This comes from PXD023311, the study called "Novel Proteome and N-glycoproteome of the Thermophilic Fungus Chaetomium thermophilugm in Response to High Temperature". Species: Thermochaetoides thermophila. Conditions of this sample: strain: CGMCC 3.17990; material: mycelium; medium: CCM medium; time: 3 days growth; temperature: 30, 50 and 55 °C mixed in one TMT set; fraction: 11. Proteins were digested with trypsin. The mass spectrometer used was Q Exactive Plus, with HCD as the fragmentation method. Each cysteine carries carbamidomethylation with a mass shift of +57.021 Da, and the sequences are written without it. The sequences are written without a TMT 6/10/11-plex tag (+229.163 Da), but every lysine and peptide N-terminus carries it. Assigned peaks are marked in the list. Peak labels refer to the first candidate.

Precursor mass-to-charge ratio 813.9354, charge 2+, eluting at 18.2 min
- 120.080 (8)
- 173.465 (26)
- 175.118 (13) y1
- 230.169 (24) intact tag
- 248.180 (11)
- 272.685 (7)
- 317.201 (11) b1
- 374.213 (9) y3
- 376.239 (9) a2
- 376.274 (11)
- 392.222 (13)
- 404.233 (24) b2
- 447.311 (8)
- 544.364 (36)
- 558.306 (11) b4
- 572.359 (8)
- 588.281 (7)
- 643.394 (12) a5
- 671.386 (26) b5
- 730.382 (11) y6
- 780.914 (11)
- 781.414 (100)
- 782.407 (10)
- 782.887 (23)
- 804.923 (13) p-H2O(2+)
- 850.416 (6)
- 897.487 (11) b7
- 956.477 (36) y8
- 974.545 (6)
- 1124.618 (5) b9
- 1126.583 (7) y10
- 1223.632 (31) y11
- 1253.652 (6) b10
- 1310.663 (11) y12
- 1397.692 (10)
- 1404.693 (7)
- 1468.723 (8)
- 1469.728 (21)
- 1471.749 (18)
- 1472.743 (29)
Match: SSPGLPELNEAQR
Posterior probability: 99%
Formula: C66[13C]4H116N19[15N]O24 | Intensity explained: 42% | Bond coverage: 9 of 12 | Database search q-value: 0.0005 | Protein match: Putative COP9 signalosome protein (CTHT_0059120, G0SD66) | Observed mass: 1625.856 Da | Order taken from the database: P6-E7, L8-N9, A11-Q12